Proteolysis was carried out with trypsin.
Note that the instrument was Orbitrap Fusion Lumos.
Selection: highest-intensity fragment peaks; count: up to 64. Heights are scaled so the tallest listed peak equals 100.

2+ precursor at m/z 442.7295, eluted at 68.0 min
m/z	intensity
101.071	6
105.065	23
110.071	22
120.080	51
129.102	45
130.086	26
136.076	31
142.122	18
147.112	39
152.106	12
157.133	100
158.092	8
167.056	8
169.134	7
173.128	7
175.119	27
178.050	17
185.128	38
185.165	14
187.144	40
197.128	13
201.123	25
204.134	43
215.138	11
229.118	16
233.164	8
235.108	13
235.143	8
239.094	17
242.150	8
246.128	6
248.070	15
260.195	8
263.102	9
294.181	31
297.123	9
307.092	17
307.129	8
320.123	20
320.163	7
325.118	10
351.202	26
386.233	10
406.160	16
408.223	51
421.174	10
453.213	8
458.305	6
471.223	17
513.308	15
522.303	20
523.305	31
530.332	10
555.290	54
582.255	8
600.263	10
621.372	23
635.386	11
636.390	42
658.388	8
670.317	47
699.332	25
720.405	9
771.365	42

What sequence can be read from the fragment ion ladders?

With a charge of 2+, the precursor at m/z 442.7295 amounts to 883.444 Da as a neutral molecule.

The y ions, taken from the C-terminus, build up from water plus a proton (19.018):
y1 147.112: +128.094 = K
y2 204.134: +57.022 = G
y3 351.202: +147.068 = F
y4 408.223: +57.021 = G
y5 555.290: +147.067 = F
y6 670.317: +115.027 = D
y7 771.365: +101.048 = T
How far from the last y ion to MH+? 113.09 = L/I

The match is LTDFGFGK (calculated mass 883.444 Da). These steps cannot tell L from I.

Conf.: almost certain, 99%
Annotation:
| m/z | ion |
|---|---|
| 555.29 | y5 |
| 120.08 | imm(F) |
| 408.22 | y4 |
| 670.32 | y6 |
| 129.10 | y1-18 |
| 204.13 | y2 |
| 771.37 | y7 |
| 187.14 | a2 |
| 147.11 | y1 |
| 351.20 | y3 |
| 130.09 | y1-17 |
| 320.12 | int DFG |
| 197.13 | b2-18 |
| 215.14 | b2 |
| 421.17 | int TDFG |